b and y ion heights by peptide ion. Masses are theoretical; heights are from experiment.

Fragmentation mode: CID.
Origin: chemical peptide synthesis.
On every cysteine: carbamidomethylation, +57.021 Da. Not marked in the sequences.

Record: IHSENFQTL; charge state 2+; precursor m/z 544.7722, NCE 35
233.15 30.1% "y_2";
234.12 5.3% "b_4²⁺";
251.15 11.1% "b_2";
291.14 0.1% "b_5²⁺";
338.18 1.0% "b_3";
361.21 6.5% "y_3";
364.67 1.0% "b_6²⁺";
428.70 6.7% "b_7²⁺";
467.22 2.5% "b_4";
479.22 100.0% "b_8²⁺";
488.23 0.3% "y_8²⁺";
508.28 4.5% "y_4";
581.27 8.8% "b_5";
622.32 1.5% "y_5";
728.34 18.2% "b_6";
751.36 0.3% "y_6";
838.39 3.4% "y_7";
856.39 67.1% "b_7";
957.44 12.9% "b_8";
975.45 0.3% "y_8"

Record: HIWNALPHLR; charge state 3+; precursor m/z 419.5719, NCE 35
144.61 0.1% "y_2²⁺";
175.12 1.4% "y_1";
213.13 2.2% "y_3²⁺";
219.12 12.7% "b_3²⁺";
251.15 5.3% "b_2";
261.66 29.1% "y_4²⁺";
276.14 2.8% "b_4²⁺";
288.20 6.4% "y_2";
311.66 16.0% "b_5²⁺";
318.20 1.8% "y_5²⁺";
368.20 7.0% "b_6²⁺";
410.74 5.5% "y_7²⁺";
425.26 2.8% "y_3";
437.23 0.3% "b_3";
485.26 1.6% "b_8²⁺";
503.78 11.8% "y_8²⁺";
522.31 100.0% "y_4";
551.27 9.1% "b_4";
560.32 3.3% "y_9²⁺";
622.31 56.5% "b_5";
635.40 1.7% "y_5";
706.44 0.7% "y_6";
735.39 9.6% "b_6";
820.48 0.5% "y_7";
832.45 0.1% "b_7"

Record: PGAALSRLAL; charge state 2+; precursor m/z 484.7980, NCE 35
155.08 11.7% "b_2";
203.14 4.4% "y_2";
226.12 30.0% "b_3";
280.18 0.1% "y_5²⁺";
297.16 29.5% "b_4";
316.22 1.9% "y_3";
327.19 20.1% "b_7²⁺";
336.72 0.4% "y_6²⁺";
372.24 0.2% "y_7²⁺";
383.73 40.0% "b_8²⁺";
407.76 0.2% "y_8²⁺";
410.24 33.4% "b_5";
419.25 100.0% "b_9²⁺";
436.27 0.3% "y_9²⁺";
472.32 9.5% "y_4";
497.27 2.0% "b_6";
559.36 65.7% "y_5";
653.37 10.5% "b_7";
672.44 52.1% "y_6";
743.48 31.2% "y_7";
766.46 14.4% "b_8";
814.51 21.9% "y_8";
837.49 10.2% "b_9";
871.54 23.5% "y_9"

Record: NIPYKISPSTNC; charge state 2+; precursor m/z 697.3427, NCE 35
228.13 2.7% "b_2";
293.09 0.9% "y_2";
325.19 0.6% "b_3";
394.14 0.6% "y_3";
481.17 0.3% "y_4";
488.25 0.2% "b_4";
535.25 0.7% "y_9²⁺";
551.30 0.3% "b_10²⁺";
578.22 9.9% "y_5";
583.78 100.0% "y_10²⁺";
616.35 0.9% "b_5";
665.26 5.4% "y_6";
729.43 2.5% "b_6";
778.34 0.6% "y_7";
816.46 9.4% "b_7";
906.43 0.7% "y_8";
913.51 0.8% "b_8";
1069.50 0.6% "y_9";
1101.59 1.3% "b_10";
1166.55 26.0% "y_10";
1215.64 1.2% "b_11"

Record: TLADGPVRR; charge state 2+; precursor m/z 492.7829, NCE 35
175.12 3.1% "y_1";
215.14 3.5% "b_2";
264.17 1.1% "y_4²⁺";
286.18 0.8% "b_3";
292.68 100.0% "y_5²⁺";
331.22 0.5% "y_2";
350.20 1.2% "y_6²⁺";
385.72 1.9% "y_7²⁺";
401.20 5.7% "b_4";
430.29 0.6% "y_3";
442.26 0.8% "y_8²⁺";
458.22 0.2% "b_5";
527.34 0.5% "y_4";
555.28 0.1% "b_6";
584.36 10.6% "y_5";
654.35 0.1% "b_7";
699.39 0.5% "y_6";
770.43 0.5% "y_7";
810.45 2.2% "b_8";
883.51 0.1% "y_8"

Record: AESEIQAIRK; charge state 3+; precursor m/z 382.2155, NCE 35
147.11 0.3% "y_1";
201.09 20.4% "b_2";
208.65 0.1% "y_3²⁺";
244.17 0.3% "y_4²⁺";
288.12 0.8% "b_3";
303.21 0.3% "y_2";
308.20 0.4% "y_5²⁺";
364.74 5.5% "y_6²⁺";
416.30 0.5% "y_3";
417.16 0.5% "b_4";
429.26 2.6% "y_7²⁺";
472.78 100.0% "y_8²⁺";
487.34 1.1% "y_4";
499.77 0.4% "b_9²⁺";
530.25 0.5% "b_5";
537.30 8.3% "y_9²⁺";
615.39 0.3% "y_5";
658.30 0.1% "b_6";
728.48 0.1% "y_6";
729.34 0.1% "b_7";
842.43 0.1% "b_8"